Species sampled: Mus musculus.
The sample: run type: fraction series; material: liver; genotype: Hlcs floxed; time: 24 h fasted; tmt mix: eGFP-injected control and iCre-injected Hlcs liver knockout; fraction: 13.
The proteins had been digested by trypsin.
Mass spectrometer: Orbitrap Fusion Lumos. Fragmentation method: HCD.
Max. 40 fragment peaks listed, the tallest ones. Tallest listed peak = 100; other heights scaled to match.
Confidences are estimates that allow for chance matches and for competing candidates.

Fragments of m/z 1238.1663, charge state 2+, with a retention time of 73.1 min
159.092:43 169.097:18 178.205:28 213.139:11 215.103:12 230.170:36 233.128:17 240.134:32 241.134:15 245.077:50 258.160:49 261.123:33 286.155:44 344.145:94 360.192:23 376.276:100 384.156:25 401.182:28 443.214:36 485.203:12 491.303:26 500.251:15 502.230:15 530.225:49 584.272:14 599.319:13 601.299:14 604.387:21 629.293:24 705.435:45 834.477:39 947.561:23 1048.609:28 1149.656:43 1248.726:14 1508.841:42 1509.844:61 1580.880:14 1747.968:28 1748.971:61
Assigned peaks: 376.276 y1 +K(+229.16) | 491.303 y2 +D | 604.387 y3 +L | 705.435 y4 +T | 834.477 y5 +E | 947.561 y6 +L | 1048.609 y7 +T | 1149.656 y8 +T | 1248.726 y9 +V | 1508.841 y11 +PY | 1747.968 y14 +PAA | 286.155 b2 +WV | 401.182 b3 +D | 530.225 b4 +E | 629.293 b5 +V | 258.160 a2 | 502.230 a4 | 601.299 a5 | 169.097 int. PA | 215.103 int. VD | 233.128 int. PY-CO | 240.134 int. PAA | 245.077 int. DE | 261.123 int. PY | 344.145 int. VDE | 360.192 int. PYV | 443.214 int. VDEV | 500.251 int. PAAPY | 599.319 int. PAAPYV | 159.092 imm(W) | 230.170 cleaved tag | 1509.844 y11+i
Shortlist: {"WVDEVVPAAPYVTTLETLDK(+229.16)": "firm, 99%"}
Calculated monoisotopic mass: 2474.3147 Da; Error: +1.3 ppm; Intensity explained: 86%; Neutral mass: 2474.318 Da